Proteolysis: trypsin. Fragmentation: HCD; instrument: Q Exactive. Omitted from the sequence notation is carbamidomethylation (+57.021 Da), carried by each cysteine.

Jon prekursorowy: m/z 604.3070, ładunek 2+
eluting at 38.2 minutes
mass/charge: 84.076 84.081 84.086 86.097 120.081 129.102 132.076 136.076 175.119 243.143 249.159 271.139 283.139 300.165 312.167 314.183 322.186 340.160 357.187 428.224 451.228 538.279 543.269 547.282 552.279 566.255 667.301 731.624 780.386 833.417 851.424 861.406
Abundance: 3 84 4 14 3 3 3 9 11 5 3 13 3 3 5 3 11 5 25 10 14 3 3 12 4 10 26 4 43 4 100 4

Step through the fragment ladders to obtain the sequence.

The 2+ precursor at m/z 604.3070 corresponds to a neutral mass of 1206.599 Da.

Series: y; read from: C-terminus; start: water plus a proton (19.018):
y1 175.119: +156.101 = R
y2 322.186: +147.067 = F
y3 451.228: +129.042 = E
y4 566.255: +115.027 = D
y5 667.301: +101.046 = T
y6 780.386: +113.085 = L/I
y7 851.424: +71.038 = A
From the last y ion up to MH+: 356.18 = an unresolved gap

In the b series, reading runs from the N-terminus and begins at a proton (1.007):
b ion 357.187: +356.180 = an unresolved gap
b ion 428.224: +71.037 = A

Result: (356.180 Da)ALTDEFR, incomplete where a mass is shown. Any L could be I.

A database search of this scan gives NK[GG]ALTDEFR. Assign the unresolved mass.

356.180 Da is NK[GG], whose residues add up to 356.181.
Calculated mass 1206.599 Da; observed 1206.599 Da.

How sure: 99%
Assignments:
851.424  y7
780.386  y6
667.301  y5
357.187  b2
86.097  immonium L/I
451.228  y3
547.282  y8²⁺
322.186  y2
175.119  y1
566.255  y4
428.224  b3
340.160  b2-NH3
833.417  y7-H2O
538.279  y8-H2O²⁺
120.081  immonium F
314.183  int(K[GG]A)